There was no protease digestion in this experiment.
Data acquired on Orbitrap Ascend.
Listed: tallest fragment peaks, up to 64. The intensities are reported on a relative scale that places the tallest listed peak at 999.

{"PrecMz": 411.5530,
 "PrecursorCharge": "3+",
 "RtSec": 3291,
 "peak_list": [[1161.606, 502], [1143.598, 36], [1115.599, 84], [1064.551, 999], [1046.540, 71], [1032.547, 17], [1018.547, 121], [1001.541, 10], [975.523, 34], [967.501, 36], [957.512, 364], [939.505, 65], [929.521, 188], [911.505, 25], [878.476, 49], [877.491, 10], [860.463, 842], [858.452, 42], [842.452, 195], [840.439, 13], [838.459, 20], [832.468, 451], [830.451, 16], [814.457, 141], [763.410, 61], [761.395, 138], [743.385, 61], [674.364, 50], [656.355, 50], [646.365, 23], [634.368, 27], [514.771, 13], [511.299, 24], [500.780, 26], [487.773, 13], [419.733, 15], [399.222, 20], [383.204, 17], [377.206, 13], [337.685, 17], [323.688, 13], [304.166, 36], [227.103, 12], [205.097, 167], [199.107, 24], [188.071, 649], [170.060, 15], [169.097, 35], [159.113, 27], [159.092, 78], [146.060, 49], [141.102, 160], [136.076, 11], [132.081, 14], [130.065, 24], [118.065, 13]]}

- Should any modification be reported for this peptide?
  None to report.

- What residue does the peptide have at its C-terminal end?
  Residue: tryptophan (W).

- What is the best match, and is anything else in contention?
  APPERKYSVW
Match probability: 99%

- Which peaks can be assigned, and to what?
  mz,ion
136.076,imm. Y
141.102,a2
159.092,imm. W
169.097,b2
205.097,y1
304.166,y2
383.204,internal PER
419.733,y6 2+
511.299,internal PERK
674.364,internal PERKY
761.395,internal PERKYS
814.457,a7
838.459,y6
842.452,b7
967.501,y7
1046.540,y8-H2O
1064.551,y8
1143.598,y9-H2O
1161.606,y9

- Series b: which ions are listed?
  b2 and b7.